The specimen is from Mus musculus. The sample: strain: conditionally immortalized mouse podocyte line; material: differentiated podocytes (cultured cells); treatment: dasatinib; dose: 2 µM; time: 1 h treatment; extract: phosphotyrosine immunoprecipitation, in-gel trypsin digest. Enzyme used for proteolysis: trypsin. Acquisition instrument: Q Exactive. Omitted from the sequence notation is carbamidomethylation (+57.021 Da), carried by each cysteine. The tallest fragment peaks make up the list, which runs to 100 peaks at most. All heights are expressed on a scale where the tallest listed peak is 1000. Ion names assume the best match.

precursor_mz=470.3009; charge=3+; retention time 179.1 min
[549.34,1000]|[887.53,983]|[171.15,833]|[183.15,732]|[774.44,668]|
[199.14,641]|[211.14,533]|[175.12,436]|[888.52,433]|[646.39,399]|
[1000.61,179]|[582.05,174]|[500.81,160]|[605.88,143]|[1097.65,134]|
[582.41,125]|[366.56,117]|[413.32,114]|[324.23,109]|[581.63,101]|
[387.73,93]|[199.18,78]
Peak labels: 175.12: y1+, 646.39: y5+, 774.44: y6+, 387.73: y6++, 887.53: y7+, 1000.61: y8+, 500.81: y8++, 1097.65: y9+, 549.34: y9++, 605.88: y10++, 199.14: b2+, 171.15: a2+, 183.15: IP-CO internal, 211.14: IP internal, 324.23: IPL internal
Assignment: VVIPLLQELTKR
Probability correct: 0.99
Competing matches: none
Modifications: none
Mass error: -0.3 ppm
Matched intensity: 86%
Bonds covered: 7 of 11
From protein: WD repeat-containing protein 43 (Wdr43, Q6ZQL4)
Organism: Mus musculus
Neutral mass: 1407.881 Da
Residues the ladder does not order: E8-K11